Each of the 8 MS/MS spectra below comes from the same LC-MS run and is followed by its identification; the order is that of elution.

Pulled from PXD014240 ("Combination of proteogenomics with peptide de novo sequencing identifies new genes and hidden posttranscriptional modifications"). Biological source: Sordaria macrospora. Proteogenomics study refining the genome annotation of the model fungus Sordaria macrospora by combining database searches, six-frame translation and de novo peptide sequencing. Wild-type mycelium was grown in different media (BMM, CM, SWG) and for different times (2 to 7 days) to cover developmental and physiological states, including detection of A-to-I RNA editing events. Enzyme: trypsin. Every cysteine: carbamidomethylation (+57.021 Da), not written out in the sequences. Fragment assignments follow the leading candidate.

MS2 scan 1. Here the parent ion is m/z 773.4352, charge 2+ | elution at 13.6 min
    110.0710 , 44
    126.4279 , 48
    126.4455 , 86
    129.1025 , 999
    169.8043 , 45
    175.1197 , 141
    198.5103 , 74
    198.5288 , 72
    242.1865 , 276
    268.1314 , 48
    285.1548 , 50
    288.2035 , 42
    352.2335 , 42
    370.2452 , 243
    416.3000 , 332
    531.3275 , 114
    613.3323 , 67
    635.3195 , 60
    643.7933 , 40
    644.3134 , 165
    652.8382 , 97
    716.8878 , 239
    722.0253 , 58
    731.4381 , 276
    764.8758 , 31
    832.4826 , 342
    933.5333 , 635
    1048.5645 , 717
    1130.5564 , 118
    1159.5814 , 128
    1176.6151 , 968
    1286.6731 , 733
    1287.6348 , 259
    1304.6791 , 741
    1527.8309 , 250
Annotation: [(175.1197, "y1"), (288.2035, "y2"), (416.3000, "y3"), (531.3275, "y4"), (731.4381, "y6"), (832.4826, "y7"), (933.5333, "y8"), (1048.5645, "y9"), (1176.6151, "y10"), (1304.6791, "y11"), (652.8382, "y11++"), (716.8878, "y12++"), (242.1865, "b2"), (370.2452, "b3"), (613.3323, "b5"), (1130.5564, "b10"), (1159.5814, "y10-NH3"), (1286.6731, "y11-H2O"), (1287.6348, "y11-NH3"), (352.2335, "b3-H2O")]
Peptide call: LKQQDTTSIDKLR (firm)
Precursor error: +2.3 ppm
Share of listed intensity explained: 76%
Observed mass: 1544.856 Da

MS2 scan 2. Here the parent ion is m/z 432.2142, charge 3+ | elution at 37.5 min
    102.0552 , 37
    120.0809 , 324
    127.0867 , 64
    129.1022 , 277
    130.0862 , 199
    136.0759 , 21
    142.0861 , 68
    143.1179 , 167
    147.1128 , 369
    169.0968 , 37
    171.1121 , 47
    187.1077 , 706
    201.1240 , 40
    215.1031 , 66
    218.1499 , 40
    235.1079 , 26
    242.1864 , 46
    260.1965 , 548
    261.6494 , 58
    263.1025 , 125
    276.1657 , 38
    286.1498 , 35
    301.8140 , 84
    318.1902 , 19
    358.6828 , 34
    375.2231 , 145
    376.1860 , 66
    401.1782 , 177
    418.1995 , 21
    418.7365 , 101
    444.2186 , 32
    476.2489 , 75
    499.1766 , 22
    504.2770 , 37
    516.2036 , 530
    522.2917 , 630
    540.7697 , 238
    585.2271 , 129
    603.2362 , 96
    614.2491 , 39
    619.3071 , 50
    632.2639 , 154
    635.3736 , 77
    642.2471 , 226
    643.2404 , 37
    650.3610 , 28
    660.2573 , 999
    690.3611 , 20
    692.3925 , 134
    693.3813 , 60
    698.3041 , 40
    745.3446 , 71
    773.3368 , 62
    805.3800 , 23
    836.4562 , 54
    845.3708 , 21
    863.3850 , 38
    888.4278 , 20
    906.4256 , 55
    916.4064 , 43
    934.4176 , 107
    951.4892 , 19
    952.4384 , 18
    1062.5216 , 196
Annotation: [(147.1128, "y1"), (218.1499, "y2"), (650.3610, "y5"), (375.2231, "y6++"), (836.4562, "y7"), (418.7365, "y7++"), (951.4892, "y8"), (476.2489, "y8++"), (540.7697, "y9++"), (215.1031, "b2"), (129.1022, "y1-H2O"), (130.0862, "y1-NH3"), (201.1240, "y2-NH3"), (1062.5216, "y9-H2O"), (187.1077, "a2"), (102.0552, "Imm-E"), (120.0809, "Imm-F")]
Peptide call: DVEDSVREFAK (firm)
Precursor error: +0.5 ppm
Share of listed intensity explained: 35%
Observed mass: 1293.621 Da

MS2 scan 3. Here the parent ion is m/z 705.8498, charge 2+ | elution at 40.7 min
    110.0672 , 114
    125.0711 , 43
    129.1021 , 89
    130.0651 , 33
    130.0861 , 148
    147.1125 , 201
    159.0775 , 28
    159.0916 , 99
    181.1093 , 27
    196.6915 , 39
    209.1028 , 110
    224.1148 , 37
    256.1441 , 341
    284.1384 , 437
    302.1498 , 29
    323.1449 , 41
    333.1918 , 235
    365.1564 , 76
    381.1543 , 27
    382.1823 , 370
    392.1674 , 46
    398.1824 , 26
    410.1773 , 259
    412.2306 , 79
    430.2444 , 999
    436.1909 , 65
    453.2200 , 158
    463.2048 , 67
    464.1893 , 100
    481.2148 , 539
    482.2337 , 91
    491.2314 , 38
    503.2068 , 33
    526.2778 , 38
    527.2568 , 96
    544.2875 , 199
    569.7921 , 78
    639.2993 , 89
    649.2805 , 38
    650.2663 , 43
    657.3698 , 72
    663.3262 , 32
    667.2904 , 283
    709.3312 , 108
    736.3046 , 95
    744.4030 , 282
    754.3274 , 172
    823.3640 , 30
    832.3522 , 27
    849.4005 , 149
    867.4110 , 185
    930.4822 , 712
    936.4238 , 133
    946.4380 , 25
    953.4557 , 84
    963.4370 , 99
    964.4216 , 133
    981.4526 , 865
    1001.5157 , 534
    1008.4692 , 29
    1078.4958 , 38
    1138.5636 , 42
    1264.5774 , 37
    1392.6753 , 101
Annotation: [(147.1125, "y1"), (333.1918, "y2"), (430.2444, "y3"), (544.2875, "y4"), (657.3698, "y5"), (744.4030, "y6"), (930.4822, "y7"), (1001.5157, "y8"), (569.7921, "y9++"), (159.0775, "b2"), (410.1773, "b4"), (481.2148, "b5"), (667.2904, "b6"), (754.3274, "b7"), (867.4110, "b8"), (981.4526, "b9"), (491.2314, "b9++"), (1078.4958, "b10"), (1264.5774, "b11"), (129.1021, "y1-H2O"), (130.0861, "y1-NH3"), (412.2306, "y3-H2O"), (526.2778, "y4-H2O"), (527.2568, "y4-NH3"), (392.1674, "b4-H2O"), (463.2048, "b5-H2O"), (464.1893, "b5-NH3"), (649.2805, "b6-H2O"), (650.2663, "b6-NH3"), (849.4005, "b8-H2O"), (963.4370, "b9-H2O"), (964.4216, "b9-NH3"), (382.1823, "a4"), (453.2200, "a5"), (639.2993, "a6"), (953.4557, "a9"), (181.1093, "int HA-CO"), (209.1028, "int HA"), (256.1441, "int PW-CO"), (284.1384, "int PW"), (323.1449, "int NHA"), (398.1824, "int NPW"), (159.0916, "Imm-W")]
Peptide call: TGNHAWSLNPWK (firm)
Precursor error: +0.7 ppm
Share of listed intensity explained: 88%
Observed mass: 1409.685 Da

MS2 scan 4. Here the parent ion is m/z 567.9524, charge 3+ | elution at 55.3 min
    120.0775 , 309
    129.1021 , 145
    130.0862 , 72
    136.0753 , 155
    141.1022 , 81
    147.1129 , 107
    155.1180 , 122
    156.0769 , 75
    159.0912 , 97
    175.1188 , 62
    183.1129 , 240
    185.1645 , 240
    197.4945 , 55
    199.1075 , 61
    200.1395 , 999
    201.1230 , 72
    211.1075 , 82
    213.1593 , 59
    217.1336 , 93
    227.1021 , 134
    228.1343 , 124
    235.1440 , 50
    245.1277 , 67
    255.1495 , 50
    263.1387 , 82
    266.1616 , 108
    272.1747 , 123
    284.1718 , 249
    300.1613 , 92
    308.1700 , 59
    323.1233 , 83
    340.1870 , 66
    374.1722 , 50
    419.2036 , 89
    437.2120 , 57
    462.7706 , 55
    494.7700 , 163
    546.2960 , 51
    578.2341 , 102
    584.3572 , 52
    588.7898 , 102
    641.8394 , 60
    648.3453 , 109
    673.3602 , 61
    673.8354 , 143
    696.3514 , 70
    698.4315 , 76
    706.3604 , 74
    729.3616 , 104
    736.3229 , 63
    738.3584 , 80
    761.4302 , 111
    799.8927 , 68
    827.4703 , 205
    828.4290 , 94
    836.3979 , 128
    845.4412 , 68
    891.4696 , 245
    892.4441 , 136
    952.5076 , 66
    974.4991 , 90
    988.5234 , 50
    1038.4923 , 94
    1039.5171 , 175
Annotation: [(147.1129, "y1"), (284.1718, "y2"), (673.3602, "y5"), (228.1343, "b2"), (129.1021, "y1-H2O"), (130.0862, "y1-NH3"), (266.1616, "y2-H2O"), (211.1075, "b2-NH3"), (200.1395, "a2"), (308.1700, "int GIH"), (437.2120, "int EGIH")]
Peptide call: NLEGIHFAM[+15.9949]EFLHK (good)
Precursor error: +0.5 ppm
Share of listed intensity explained: 27%
Observed mass: 1700.835 Da

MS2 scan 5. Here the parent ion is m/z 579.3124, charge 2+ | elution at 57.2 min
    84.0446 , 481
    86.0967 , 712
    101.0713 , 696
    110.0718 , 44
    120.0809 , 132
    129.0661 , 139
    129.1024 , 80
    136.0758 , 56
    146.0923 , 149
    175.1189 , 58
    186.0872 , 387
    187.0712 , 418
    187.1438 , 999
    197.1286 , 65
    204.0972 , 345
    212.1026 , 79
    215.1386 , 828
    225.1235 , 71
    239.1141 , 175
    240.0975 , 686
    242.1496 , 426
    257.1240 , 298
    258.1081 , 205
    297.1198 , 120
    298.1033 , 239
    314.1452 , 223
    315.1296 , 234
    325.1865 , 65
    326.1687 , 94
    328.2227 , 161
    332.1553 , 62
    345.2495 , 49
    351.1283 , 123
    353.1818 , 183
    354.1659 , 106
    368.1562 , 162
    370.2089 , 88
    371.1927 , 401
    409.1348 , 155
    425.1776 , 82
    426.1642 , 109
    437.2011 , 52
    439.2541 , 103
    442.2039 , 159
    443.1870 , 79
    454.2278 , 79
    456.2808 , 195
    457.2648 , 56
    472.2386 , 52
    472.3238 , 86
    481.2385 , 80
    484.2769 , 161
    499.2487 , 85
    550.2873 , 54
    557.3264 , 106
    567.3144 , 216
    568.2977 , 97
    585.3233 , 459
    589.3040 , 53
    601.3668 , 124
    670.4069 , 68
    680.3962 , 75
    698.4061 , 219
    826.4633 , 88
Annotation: [(204.0972, "y2"), (332.1553, "y3"), (215.1386, "b2"), (328.2227, "b3"), (456.2808, "b4"), (585.3233, "b5"), (698.4061, "b6"), (826.4633, "b7"), (186.0872, "y2-H2O"), (187.0712, "y2-NH3"), (314.1452, "y3-H2O"), (315.1296, "y3-NH3"), (442.2039, "y4-H2O"), (443.1870, "y4-NH3"), (197.1286, "b2-H2O"), (439.2541, "b4-NH3"), (567.3144, "b5-H2O"), (568.2977, "b5-NH3"), (680.3962, "b6-H2O"), (187.1438, "a2"), (557.3264, "a5"), (670.4069, "a6"), (240.0975, "int QE-H2O"), (242.1496, "int LQ"), (257.1240, "int QQ"), (258.1081, "int QE"), (353.1818, "int LQE-H2O"), (370.2089, "int IQQ"), (371.1927, "int LQE"), (484.2769, "int LLQE"), (499.2487, "int QEIQ"), (84.0446, "Imm-E-H2O"), (86.0967, "Imm-L/I"), (101.0713, "Imm-Q")]
Peptide call: TLLQEIQQQG (firm)
Precursor error: +1.2 ppm
Share of listed intensity explained: 77%
Observed mass: 1156.610 Da

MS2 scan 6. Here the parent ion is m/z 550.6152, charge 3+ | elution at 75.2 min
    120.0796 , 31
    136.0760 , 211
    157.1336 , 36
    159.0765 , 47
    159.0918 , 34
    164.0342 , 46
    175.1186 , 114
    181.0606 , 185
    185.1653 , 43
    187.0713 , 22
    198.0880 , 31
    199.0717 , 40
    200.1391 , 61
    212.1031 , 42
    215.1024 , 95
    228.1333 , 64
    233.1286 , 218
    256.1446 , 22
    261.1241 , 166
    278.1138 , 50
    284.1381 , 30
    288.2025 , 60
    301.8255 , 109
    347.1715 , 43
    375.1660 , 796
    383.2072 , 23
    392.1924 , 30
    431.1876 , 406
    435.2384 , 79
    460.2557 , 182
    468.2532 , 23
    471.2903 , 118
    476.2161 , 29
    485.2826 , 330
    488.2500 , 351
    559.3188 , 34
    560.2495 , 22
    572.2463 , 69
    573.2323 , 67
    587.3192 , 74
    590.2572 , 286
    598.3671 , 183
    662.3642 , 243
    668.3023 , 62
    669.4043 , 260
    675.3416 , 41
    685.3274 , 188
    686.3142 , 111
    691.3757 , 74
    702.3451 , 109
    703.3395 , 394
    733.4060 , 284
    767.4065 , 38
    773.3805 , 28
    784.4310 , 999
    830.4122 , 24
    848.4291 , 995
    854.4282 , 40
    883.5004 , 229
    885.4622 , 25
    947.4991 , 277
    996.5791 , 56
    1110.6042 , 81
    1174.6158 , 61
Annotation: [(175.1186, "y1"), (288.2025, "y2"), (435.2384, "y3"), (662.3642, "y5"), (733.4060, "y6"), (848.4291, "y7"), (947.4991, "y8"), (1174.6158, "y10"), (476.2161, "b4"), (590.2572, "b5"), (703.3395, "b6"), (485.2826, "y4-CH4SO"), (598.3671, "y5-CH4SO"), (669.4043, "y6-CH4SO"), (784.4310, "y7-CH4SO"), (830.4122, "y7-H2O"), (883.5004, "y8-CH4SO"), (996.5791, "y9-CH4SO"), (198.0880, "b2-H2O"), (199.0717, "b2-NH3"), (572.2463, "b5-H2O"), (573.2323, "b5-NH3"), (685.3274, "b6-H2O"), (686.3142, "b6-NH3"), (675.3416, "a6"), (375.1660, "int PYN"), (488.2500, "int PYNI"), (587.3192, "int PYNIV"), (702.3451, "int PYNIVD"), (136.0760, "Imm-Y")]
Peptide call: SQPYNIVDAINM[+15.9949]LR (firm)
Precursor error: -0.3 ppm
Share of listed intensity explained: 73%
Observed mass: 1648.824 Da

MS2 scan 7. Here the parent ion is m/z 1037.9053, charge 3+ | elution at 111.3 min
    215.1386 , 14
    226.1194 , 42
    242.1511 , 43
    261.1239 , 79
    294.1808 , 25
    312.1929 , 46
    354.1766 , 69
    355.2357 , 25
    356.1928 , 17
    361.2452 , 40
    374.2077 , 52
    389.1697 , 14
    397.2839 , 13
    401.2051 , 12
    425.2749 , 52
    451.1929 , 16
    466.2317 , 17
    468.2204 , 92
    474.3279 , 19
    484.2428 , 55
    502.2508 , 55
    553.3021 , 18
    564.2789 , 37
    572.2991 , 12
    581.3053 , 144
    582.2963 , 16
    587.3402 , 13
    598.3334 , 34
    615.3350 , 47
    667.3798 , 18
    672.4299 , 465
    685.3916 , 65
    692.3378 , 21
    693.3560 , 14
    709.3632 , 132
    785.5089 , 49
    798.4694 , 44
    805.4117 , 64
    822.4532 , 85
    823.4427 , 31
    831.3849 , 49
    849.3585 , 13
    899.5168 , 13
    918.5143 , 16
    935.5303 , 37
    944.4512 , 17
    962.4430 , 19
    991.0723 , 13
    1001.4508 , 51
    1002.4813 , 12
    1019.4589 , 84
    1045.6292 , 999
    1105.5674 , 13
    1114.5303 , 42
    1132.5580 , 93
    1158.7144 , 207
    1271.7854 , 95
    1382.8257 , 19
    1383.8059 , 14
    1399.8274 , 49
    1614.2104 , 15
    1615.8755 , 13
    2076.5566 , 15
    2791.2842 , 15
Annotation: [(361.2452, "y3"), (474.3279, "y4"), (672.4299, "y6"), (785.5089, "y7"), (1045.6292, "y9"), (1158.7144, "y10"), (1271.7854, "y11"), (215.1386, "b2"), (502.2508, "b5"), (615.3350, "b6"), (962.4430, "b9"), (1132.5580, "b11"), (1382.8257, "y12-NH3"), (484.2428, "b5-H2O"), (1001.4508, "b10-H2O"), (587.3402, "a6"), (226.1194, "int PQ"), (242.1511, "int IQ"), (261.1239, "int PY"), (294.1808, "int IPT-H2O"), (312.1929, "int IPT"), (354.1766, "int PQQ"), (355.2357, "int IQL"), (356.1928, "int QNI"), (374.2077, "int LPY"), (389.1697, "int TSAE"), (401.2051, "int SAEI"), (425.2749, "int IPTI"), (468.2204, "int PQQN"), (581.3053, "int PQQNI"), (685.3916, "int PYIPTI"), (709.3632, "int PQQNIQ")]
Peptide call: LTSAEITDMGLPQQNIQLLPYIPTIITK (good)
Precursor error: +0.1 ppm
Share of listed intensity explained: 78%
Observed mass: 3110.694 Da

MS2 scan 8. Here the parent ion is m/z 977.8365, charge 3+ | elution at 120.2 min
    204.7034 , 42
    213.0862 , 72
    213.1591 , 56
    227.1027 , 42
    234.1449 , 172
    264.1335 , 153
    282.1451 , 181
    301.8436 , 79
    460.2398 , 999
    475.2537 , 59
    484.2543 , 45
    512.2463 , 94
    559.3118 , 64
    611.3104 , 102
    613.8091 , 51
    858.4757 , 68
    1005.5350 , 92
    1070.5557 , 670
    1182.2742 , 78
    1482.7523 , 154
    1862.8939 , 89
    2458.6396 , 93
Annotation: [(234.1449, "y2"), (460.2398, "y4"), (559.3118, "y5"), (858.4757, "y7"), (1070.5557, "y9"), (213.1591, "b2"), (475.2537, "b4"), (213.0862, "int PD"), (227.1027, "int PE")]
Peptide call: VIFDLLNGEYADVPTTLPDWLVPESK (good)
Precursor error: -2.6 ppm
Share of listed intensity explained: 64%
Observed mass: 2930.488 Da